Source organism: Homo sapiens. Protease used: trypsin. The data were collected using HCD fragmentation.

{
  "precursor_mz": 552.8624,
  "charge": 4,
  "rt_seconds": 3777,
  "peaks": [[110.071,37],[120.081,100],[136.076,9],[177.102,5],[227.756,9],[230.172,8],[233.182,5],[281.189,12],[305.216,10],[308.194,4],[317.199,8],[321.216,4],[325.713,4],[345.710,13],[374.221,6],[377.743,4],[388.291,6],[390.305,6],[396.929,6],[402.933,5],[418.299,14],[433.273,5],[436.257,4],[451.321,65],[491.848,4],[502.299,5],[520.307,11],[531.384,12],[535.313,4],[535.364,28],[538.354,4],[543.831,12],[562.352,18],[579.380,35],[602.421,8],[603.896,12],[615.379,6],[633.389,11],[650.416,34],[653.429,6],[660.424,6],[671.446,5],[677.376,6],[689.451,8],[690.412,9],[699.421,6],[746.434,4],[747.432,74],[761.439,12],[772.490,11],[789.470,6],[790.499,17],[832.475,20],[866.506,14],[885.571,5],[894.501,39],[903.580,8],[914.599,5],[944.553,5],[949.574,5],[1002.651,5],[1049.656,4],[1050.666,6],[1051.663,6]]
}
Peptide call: [TMTpro]-LLASTLVHSVK[TMTpro]K[TMTpro]
Assignment confidence: high, 99%
Lower-ranked matches: none
Mods: a TMTpro tag on the N-terminus, a TMTpro tag on K11 and a TMTpro tag on K12 | Formula: C83[13C]21H181N19[15N]6O25 | Precursor mass error: +0.8 ppm | Explained intensity: 31% | Bond coverage: 10 of 11 | Order not shown by the fragments: V10-K11
Ions assigned: 110.071 = immonium H, 305.216 = cleaved tag, 390.305 = a1, 402.933 = y5+++, 418.299 = b1, 451.321 = y1, 491.848 = y3++, 531.384 = b2, 535.364 = y4++, 602.421 = b3, 603.896 = y5++, 653.429 = y6++, 671.446 = b4-H2O, 689.451 = b4, 772.490 = b5-H2O, 790.499 = b5, 885.571 = b6-H2O, 903.580 = b6, 1002.651 = b7